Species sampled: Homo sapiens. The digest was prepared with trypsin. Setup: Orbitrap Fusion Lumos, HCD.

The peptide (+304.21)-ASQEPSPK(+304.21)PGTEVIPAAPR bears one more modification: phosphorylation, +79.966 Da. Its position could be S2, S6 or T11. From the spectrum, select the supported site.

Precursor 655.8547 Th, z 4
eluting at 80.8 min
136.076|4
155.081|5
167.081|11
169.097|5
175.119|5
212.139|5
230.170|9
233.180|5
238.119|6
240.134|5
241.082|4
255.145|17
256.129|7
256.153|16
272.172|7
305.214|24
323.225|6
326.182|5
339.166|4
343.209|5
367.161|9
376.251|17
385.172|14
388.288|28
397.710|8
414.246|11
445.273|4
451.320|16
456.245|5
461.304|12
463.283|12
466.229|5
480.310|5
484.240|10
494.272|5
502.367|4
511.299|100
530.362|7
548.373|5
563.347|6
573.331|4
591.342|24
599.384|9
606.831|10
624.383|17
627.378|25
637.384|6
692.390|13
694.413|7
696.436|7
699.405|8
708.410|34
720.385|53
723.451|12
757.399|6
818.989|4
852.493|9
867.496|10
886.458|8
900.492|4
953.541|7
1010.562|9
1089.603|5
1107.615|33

Fits S6, not S2: b2+ at 463.283, b3+ at 591.342 and b4+ at 720.385. Compatible with y9+ at 953.541, y10+ at 1010.562 and y11+ at 1107.615: S6. Not compatible: T11. Site = S6; peptide = (+304.21)-ASQEPS(+79.97)PK(+304.21)PGTEVIPAAPR.

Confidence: 99%
Matched peaks: 175.12 = y1+, 272.17 = y2+, 343.21 = y3+, 414.25 = y4+, 511.30 = y5+, 256.15 = y5++, 624.38 = y6+, 723.45 = y7+, 852.49 = y8+, 953.54 = y9+, 1010.56 = y10+, 1107.62 = y11+, 818.99 = y13++, 376.25 = b1+, 463.28 = b2+, 591.34 = b3+, 720.39 = b4+, 757.40 = b8++, 255.15 = y2-NH3+, 326.18 = y3-NH3+, 494.27 = y5-NH3+, 1089.60 = y11-H2O+, 445.27 = b2-H2O+, 573.33 = b3-H2O+, 886.46 = b6-H3PO4+, 708.41 = b8-H3PO4++, 900.49 = b12-H3PO4++, 563.35 = a3+, 692.39 = a4+, 155.08 = int(PG), 169.10 = int(PA), 238.12 = int(PGT-H2O), 240.13 = int(PAA), 256.13 = int(PGT), 385.17 = int(PGTE), 484.24 = int(PGTEV), 502.37 = int(PK(+304.21)-CO), 530.36 = int(PK(+304.21)), 305.21 = cleaved tag